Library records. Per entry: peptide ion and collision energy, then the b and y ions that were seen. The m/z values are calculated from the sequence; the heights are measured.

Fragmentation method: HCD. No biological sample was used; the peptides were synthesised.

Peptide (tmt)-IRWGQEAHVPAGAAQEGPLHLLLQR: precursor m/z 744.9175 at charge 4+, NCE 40
175.12 26 y1
303.18 5 y2
343.25 5 b1
390.25 6 y6²⁺
403.22 5 b8³⁺
416.26 10 y3
435.76 2 b5²⁺
436.25 6 b9³⁺
492.28 4 b11³⁺
495.32 2 y8²⁺
500.28 14 b6²⁺
511.28 10 b12³⁺
523.83 3 y9²⁺
529.35 17 y4
534.96 7 b13³⁺
535.80 25 b7²⁺
601.33 4 b15³⁺
604.33 100 b8²⁺
642.43 26 y5
653.86 40 b9²⁺
687.90 2 y12²⁺
702.39 4 b10²⁺
723.41 5 y13²⁺
737.91 4 b11²⁺
766.42 7 b12²⁺
779.49 23 y6
801.94 7 b13²⁺
835.97 5 y16²⁺
837.46 10 b14²⁺
892.57 5 y7
901.49 2 b15²⁺
989.63 15 y8
999.56 14 b6
1046.65 31 y9
1070.59 26 b7
1175.69 18 y10
1207.65 10 b8
1303.75 7 y11
1306.72 9 b9
1374.79 4 y12
1502.84 3 y14

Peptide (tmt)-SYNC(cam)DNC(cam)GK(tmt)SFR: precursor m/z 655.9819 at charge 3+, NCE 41
175.12 94 y1
317.20 55 b1
322.19 11 y2
409.22 15 y3
412.25 12 y5²⁺
480.27 44 b2
492.27 13 y6²⁺
549.29 100 y7²⁺
594.31 51 b3
606.80 6 y8²⁺
686.82 9 y9²⁺
743.84 13 y10²⁺
754.34 13 b4
779.36 8 b9²⁺
822.88 5 b10²⁺
823.50 11 y5
825.37 12 y11²⁺
869.37 85 b5
983.41 14 b6
1097.57 15 y7
1200.46 8 b8
1212.60 6 y8
1372.63 7 y9
1486.67 5 y10

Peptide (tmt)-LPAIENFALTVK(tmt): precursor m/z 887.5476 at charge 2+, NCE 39
343.25 100 b1
376.28 44 y1
440.31 5 b2
475.34 19 y2
511.34 16 b3
576.39 30 y3
624.43 10 b4
689.48 18 y4
716.42 4 y11²⁺
753.47 7 b5
760.51 16 y5
867.51 7 b6
907.58 7 y6
1014.58 4 b7
1021.62 7 y7
1085.62 6 b8
1150.67 6 y8
1198.70 3 b9
1263.75 2 y9
1299.75 2 b10
1334.79 1 y10
1431.84 13 y11

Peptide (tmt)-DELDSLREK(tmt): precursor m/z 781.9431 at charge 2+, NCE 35
345.20 49 b1
376.28 50 y1
431.27 84 y5²⁺
474.24 48 b2
488.78 12 y6²⁺
505.32 28 y2
529.79 8 b7²⁺
545.33 28 y7²⁺
587.32 15 b3
594.31 7 b8²⁺
609.85 84 y8²⁺
661.42 8 y3
702.35 100 b4
789.38 18 b5
861.54 91 y5
902.47 8 b6
976.56 14 y6
1089.65 15 y7
1218.69 19 y8

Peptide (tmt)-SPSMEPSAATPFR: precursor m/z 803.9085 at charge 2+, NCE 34
175.12 20 y1
317.20 100 b1
419.24 15 y3
501.29 10 b3
520.29 5 y4
632.33 20 b4
662.36 5 y6
761.37 60 b5
846.45 80 y8
975.49 10 y9
1016.49 10 b8
1087.53 10 b9
1106.53 10 y10
1188.58 15 b10
1193.56 10 y11
1290.61 70 y12
1432.70 5 b12

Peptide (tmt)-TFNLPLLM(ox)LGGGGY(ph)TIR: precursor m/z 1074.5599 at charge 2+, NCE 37
175.12 29 y1
288.20 9 y2
331.22 40 b1
389.25 4 y3
478.29 25 b2
592.33 100 b3
632.28 1 y4
689.30 3 y5
705.41 58 b4
746.32 6 y6
802.47 5 b5
803.34 8 y7
860.37 15 y8
915.55 17 b6
973.45 10 y9
1028.63 12 b7
1120.49 1 y10
1175.67 1 b8
1443.71 3 y13

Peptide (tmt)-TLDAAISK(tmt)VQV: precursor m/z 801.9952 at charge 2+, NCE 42
246.14 2 y2
331.22 54 b1
444.30 19 b2
559.33 100 b3
629.89 27 b8²⁺
630.37 45 b4
679.43 11 b9²⁺
701.40 62 b5
743.46 7 b10²⁺
789.50 22 y5
814.49 28 b6
901.52 11 b7
902.59 8 y6
973.62 4 y7
1044.66 9 y8
1159.69 4 y9
1272.77 3 y10

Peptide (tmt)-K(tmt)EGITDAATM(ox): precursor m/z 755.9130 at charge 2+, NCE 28
166.05 20 y1
267.10 35 y2
338.14 6 y3
409.18 3 y4
494.32 6 b5²⁺
524.20 1 y5
551.83 100 b6²⁺
587.35 35 b7²⁺
587.43 3 b1
622.87 85 b8²⁺
625.25 2 y6
673.39 82 b9²⁺
716.47 5 b2
886.58 5 b4
987.62 4 b5
1102.65 9 b6
1173.69 9 b7
1244.73 17 b8
1345.77 6 b9

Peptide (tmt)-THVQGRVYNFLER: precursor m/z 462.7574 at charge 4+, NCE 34
175.12 25 y1
234.64 21 b2²⁺
282.66 1 y4²⁺
284.18 3 b3²⁺
303.51 4 b6³⁺
304.16 16 y2
331.22 18 b1
336.54 1 b7³⁺
348.21 5 b4²⁺
390.89 2 b8³⁺
417.25 21 y3
428.91 10 b9³⁺
454.77 3 b6²⁺
460.92 2 y11³⁺
468.28 78 b2
477.93 1 b10³⁺
504.30 3 b7²⁺
506.60 4 y12³⁺
564.31 16 y4
567.35 7 b3
577.31 38 y9²⁺
585.83 6 b8²⁺
641.34 100 y10²⁺
642.85 33 b9²⁺
678.36 7 y5
690.87 29 y11²⁺
716.39 7 b10²⁺
772.93 1 b11²⁺
841.42 3 y6
940.49 2 y7

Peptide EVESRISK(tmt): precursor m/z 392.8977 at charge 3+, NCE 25
229.12 2 b2
232.16 3 y2²⁺
366.75 8 y4²⁺
376.28 15 y1
410.27 61 y5²⁺
463.31 19 y2
474.79 100 y6²⁺
524.32 5 y7²⁺
576.39 3 y3

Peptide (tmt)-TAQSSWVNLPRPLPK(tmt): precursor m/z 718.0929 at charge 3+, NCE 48
331.22 31 b1
376.28 23 y1
402.26 22 b2
420.29 3 y5²⁺
468.81 2 y6²⁺
473.33 100 y2
525.36 1 y7²⁺
530.31 25 b3
586.41 3 y3
617.35 18 b4
683.47 15 y4
704.38 29 b5
890.46 11 b6
936.62 3 y6
989.53 3 b7
1103.57 4 b8
1163.75 2 y8
1262.81 1 y9

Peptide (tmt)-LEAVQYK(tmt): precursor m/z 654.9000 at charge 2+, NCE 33
343.25 80 b1
376.28 64 y1
472.30 100 b2
539.34 69 y2
543.33 79 b3
642.40 83 b4
667.40 82 y3
766.47 40 y4
770.46 53 b5
837.50 48 y5
933.52 15 b6
966.55 45 y6